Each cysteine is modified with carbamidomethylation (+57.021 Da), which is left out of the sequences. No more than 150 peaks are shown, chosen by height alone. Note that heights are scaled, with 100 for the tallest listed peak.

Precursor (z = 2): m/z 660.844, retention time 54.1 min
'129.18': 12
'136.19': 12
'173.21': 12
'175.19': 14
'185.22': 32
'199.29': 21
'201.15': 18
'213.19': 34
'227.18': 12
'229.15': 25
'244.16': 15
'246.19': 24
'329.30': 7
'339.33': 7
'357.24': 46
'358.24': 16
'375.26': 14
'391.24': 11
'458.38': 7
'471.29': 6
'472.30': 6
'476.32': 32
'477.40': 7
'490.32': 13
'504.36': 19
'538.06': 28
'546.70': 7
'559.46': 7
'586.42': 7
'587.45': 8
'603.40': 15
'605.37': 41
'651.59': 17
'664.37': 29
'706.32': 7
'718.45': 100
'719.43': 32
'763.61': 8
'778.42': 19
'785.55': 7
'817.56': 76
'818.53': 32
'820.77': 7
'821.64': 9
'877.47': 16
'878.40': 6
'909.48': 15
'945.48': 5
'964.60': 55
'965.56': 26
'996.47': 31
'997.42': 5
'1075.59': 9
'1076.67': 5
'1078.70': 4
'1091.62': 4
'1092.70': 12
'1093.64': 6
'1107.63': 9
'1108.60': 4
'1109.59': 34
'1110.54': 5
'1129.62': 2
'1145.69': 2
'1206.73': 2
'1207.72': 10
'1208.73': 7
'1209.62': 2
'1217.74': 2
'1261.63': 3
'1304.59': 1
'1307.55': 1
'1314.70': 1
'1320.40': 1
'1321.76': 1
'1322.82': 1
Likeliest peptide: LDQFVLETEAR, confident
Formula: C58H93N15O20; Intensity explained: 59%; Stretches of unproven order: none
Matched peaks: 175.19 -> y1, 246.19 -> y2, 375.26 -> y3, 476.32 -> y4, 605.37 -> y5, 718.45 -> y6, 817.56 -> y7, 964.60 -> y8, 1092.70 -> y9, 1207.72 -> y10, 229.15 -> b2, 357.24 -> b3, 504.36 -> b4, 603.40 -> b5, 1075.59 -> b9, 458.38 -> y4-H2O, 538.06 -> y9-H2O²⁺, 339.33 -> b3-H2O, 586.42 -> b5-NH3, 1129.62 -> b10-NH3, 201.15 -> a2, 329.30 -> a3, 477.40 -> y4 iso1, 719.43 -> y6 iso1, 818.53 -> y7 iso1, 965.56 -> y8 iso1, 1076.67 -> b9 iso1, 1093.64 -> y9 iso1, 1208.73 -> y10 iso1

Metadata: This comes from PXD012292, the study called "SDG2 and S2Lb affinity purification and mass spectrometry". Derived from Arabidopsis thaliana. The sample: material: seedlings; time: 10 days old. Protease: trypsin. Mass spectrometer used: Orbitrap Fusion. Fragments were measured at unit resolution, so match them within 0.5 m/z.